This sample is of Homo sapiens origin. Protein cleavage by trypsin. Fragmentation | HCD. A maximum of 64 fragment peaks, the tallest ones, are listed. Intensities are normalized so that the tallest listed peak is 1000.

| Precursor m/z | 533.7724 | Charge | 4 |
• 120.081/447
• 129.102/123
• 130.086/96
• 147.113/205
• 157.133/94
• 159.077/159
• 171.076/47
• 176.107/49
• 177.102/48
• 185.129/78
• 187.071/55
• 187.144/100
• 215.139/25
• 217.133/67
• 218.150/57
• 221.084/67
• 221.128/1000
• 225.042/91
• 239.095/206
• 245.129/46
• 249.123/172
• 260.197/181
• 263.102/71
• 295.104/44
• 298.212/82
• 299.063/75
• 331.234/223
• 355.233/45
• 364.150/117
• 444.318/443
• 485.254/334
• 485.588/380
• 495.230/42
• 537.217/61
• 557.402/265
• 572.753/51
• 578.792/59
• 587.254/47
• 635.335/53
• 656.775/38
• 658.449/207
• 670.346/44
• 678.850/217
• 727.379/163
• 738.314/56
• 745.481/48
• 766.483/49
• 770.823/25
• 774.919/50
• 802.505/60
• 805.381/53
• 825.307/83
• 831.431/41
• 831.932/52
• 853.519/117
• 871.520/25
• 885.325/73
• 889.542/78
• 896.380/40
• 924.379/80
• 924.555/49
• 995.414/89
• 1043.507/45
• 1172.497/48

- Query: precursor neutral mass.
  The value is 2131.060 Da, the product of (m/z − 1.00728) and 4.

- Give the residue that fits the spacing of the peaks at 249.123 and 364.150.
  The distance between the peaks is 115.027, which fits the residue mass of aspartate (D), 115.027.

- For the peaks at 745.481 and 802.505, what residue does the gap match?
  The match is glycine (G): gap 57.024, residue mass 57.021.

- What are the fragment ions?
  y1 +K	147.113
y2 +L	260.197
y3 +A	331.234
y4 +L	444.318
y5 +I	557.402
y6 +T	658.449
y7 +S	745.481
y8 +G	802.505
y9 +S	889.542
b2 +TF	249.123
b3 +D	364.150
b10²⁺	537.217
b11 +V	1172.497
y1-H2O	129.102
y1-NH3	130.086
y9-H2O	871.520
b13-H2O²⁺	656.775
a2	221.128
internal-LA-CO	157.133
internal-TG	159.077
internal-LA	185.129
internal-DA	187.071
internal-TI-CO	187.144
internal-TI	215.139
internal-FD	263.102
internal-ILA	298.212
imm. F	120.081

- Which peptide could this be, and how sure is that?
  {"TFDANTGNHDVASGSTILALK": "confident"}

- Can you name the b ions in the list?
  b2, b3, b10 and b11.

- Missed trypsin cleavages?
  Missed sites: 0.

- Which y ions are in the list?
  y1, y2, y3, y4, y5, y6, y7, y8 and y9.